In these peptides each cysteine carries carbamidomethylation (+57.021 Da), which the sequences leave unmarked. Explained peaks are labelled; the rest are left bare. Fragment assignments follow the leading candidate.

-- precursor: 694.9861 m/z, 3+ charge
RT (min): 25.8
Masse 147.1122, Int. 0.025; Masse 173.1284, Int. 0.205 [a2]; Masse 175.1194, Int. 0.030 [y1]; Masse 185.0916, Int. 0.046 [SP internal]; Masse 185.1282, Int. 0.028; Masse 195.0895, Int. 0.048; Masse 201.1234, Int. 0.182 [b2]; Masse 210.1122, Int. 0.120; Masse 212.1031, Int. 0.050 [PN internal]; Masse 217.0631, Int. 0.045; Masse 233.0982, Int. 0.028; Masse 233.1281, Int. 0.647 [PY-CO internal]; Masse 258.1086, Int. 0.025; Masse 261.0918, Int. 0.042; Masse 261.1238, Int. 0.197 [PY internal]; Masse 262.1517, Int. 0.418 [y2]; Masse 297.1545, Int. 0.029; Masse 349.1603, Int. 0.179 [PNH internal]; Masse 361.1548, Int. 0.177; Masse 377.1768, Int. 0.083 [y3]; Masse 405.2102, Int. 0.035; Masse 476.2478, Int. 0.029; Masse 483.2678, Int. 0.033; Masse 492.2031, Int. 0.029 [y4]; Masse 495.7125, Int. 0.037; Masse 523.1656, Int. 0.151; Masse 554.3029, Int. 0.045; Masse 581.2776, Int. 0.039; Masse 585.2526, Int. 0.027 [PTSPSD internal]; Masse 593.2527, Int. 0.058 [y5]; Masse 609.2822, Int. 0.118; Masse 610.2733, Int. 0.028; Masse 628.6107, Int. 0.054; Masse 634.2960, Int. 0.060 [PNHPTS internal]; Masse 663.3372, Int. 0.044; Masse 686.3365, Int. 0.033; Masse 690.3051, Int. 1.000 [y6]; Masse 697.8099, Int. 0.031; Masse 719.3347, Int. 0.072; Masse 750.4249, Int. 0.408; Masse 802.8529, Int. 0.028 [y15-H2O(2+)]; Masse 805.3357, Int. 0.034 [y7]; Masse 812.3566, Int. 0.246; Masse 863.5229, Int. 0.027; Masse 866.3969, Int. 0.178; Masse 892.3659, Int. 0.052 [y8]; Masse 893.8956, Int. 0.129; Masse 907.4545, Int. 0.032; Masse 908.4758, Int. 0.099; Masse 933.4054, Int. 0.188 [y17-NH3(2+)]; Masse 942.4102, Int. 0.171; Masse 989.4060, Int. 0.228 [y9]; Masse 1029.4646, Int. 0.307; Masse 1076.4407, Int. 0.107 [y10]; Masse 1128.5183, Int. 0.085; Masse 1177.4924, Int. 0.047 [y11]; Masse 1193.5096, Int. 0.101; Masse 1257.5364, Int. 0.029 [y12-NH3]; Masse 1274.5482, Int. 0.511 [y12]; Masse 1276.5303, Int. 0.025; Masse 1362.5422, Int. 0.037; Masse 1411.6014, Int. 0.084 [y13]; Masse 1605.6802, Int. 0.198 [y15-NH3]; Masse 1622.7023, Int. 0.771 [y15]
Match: LSPYPNHPTSPSDPTDDSR, 99%
Modified residues: none
Formula: C88H131N25O34
Calculated mass: 2081.9290 Da
Error: +3.6 ppm
Share of listed intensity explained: 63%
Bond coverage: 15 of 18
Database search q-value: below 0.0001
Source protein: Kynurenine formamidase (SMACR_06785, A0A8S8ZPL0)
Residues: 169-187
Organism: Sordaria macrospora
Precursor neutral mass: 2081.936 Da
Stretches of unproven order: L1-S2, P3-Y4, P5-N6
Probable co-eluting peptide: M(ox)NVYFNEASGNK/2 at m/z 695.31, with y1 147.1122, b3 361.1548, y4 405.2102, y5 476.2478, y7 719.3347, y8 866.3969, y9 1029.4646

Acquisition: Sample from Sordaria macrospora. Experimental condition: strain: R19027 (wild type); genotype: wild type; genome: PRJNA391581; material: mycelium; time: 7 days; medium: BMM liquid medium; method: trypsin digestion, pH 8. Digest: trypsin.